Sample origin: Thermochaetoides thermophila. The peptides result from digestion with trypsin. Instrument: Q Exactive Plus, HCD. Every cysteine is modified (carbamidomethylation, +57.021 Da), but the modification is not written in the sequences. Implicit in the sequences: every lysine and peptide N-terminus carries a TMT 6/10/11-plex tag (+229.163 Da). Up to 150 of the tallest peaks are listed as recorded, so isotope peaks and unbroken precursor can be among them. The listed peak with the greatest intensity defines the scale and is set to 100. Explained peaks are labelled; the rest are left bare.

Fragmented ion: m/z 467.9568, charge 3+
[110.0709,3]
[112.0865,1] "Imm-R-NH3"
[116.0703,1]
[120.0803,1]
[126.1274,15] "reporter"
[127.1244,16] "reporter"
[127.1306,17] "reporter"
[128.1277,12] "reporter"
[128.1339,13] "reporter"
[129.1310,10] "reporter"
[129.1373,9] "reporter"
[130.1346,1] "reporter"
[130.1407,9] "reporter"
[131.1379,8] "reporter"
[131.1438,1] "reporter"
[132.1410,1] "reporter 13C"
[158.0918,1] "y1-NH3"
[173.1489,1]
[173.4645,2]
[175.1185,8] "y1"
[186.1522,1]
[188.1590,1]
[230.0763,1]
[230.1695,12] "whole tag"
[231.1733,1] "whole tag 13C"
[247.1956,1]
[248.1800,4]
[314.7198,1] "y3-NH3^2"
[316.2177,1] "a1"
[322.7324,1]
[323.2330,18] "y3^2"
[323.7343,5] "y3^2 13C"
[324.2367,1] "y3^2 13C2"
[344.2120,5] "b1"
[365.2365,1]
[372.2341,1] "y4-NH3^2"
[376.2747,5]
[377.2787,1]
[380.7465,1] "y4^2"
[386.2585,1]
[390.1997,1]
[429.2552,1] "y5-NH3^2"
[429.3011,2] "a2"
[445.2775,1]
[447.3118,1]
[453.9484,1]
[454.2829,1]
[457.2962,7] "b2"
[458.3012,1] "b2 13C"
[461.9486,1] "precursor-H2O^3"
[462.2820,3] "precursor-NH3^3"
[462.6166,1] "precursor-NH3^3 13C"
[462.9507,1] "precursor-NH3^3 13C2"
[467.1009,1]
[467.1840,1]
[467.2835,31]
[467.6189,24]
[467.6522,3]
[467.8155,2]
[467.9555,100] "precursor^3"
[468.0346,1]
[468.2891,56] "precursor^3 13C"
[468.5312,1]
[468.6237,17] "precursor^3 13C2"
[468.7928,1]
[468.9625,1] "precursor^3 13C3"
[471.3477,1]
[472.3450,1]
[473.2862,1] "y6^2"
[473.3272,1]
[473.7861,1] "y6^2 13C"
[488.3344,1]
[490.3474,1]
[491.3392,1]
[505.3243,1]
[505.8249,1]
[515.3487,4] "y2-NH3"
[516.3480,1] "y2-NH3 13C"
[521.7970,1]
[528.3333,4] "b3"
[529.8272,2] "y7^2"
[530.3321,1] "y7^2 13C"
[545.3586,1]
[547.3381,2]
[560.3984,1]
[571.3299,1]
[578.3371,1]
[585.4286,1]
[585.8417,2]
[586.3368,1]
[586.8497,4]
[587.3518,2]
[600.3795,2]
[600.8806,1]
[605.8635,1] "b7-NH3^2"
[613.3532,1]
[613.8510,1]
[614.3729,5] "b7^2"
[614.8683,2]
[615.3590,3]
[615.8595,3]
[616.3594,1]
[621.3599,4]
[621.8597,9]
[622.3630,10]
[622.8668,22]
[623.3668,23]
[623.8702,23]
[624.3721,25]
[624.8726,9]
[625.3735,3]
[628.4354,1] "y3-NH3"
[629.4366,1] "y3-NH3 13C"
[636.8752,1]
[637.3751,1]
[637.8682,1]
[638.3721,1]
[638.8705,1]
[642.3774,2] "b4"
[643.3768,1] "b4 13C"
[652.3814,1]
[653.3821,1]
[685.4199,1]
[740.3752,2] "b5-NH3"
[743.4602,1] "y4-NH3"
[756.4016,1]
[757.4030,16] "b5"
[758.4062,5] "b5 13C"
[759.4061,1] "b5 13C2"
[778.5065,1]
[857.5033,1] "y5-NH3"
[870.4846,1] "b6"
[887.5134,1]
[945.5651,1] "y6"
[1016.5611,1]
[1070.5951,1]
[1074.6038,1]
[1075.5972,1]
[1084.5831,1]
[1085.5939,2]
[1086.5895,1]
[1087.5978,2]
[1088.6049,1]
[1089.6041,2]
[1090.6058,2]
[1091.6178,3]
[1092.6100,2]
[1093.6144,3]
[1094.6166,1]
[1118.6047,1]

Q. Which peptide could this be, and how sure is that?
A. NLANDLKR
How sure: firm, 99%

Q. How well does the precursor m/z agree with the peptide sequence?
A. Against the calculated m/z of 467.9575, the error is -1.4 ppm.